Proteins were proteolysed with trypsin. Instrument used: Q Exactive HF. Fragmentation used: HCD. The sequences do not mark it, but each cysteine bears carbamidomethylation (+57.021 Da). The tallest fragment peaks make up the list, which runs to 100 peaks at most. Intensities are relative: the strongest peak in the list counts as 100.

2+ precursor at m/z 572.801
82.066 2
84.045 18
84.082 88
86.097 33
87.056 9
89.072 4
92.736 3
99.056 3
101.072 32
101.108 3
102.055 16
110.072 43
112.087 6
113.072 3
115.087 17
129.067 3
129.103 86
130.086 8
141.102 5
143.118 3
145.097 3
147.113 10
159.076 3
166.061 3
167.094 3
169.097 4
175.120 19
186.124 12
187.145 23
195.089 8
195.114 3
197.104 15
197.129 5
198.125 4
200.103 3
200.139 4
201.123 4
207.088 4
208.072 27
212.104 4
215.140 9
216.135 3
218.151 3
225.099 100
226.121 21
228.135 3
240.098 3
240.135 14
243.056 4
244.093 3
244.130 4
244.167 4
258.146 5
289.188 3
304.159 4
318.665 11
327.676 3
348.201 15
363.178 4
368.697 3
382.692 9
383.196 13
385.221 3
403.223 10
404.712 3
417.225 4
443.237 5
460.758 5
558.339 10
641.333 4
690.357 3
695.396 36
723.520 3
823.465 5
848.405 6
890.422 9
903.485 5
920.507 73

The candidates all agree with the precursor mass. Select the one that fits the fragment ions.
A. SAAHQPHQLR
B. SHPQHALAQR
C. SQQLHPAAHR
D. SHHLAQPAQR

Answer: B
Matched b and y ions stand at 2 for A, 7 for B, 2 for C and 4 for D.

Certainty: 0.95
Identified fragments: 84.045 is immonium Q-NH3, 86.097 is immonium L/I, 101.072 is immonium Q, 110.072 is immonium H, 112.087 is immonium R-NH3, 175.120 is y1, 197.104 is a2, 207.088 is b2-H2O, 225.099 is b2, 348.201 is y6²⁺, 363.178 is int(HPQ), 460.758 is y8²⁺, 558.339 is y5, 695.396 is y6, 903.485 is y8-NH3, 920.507 is y8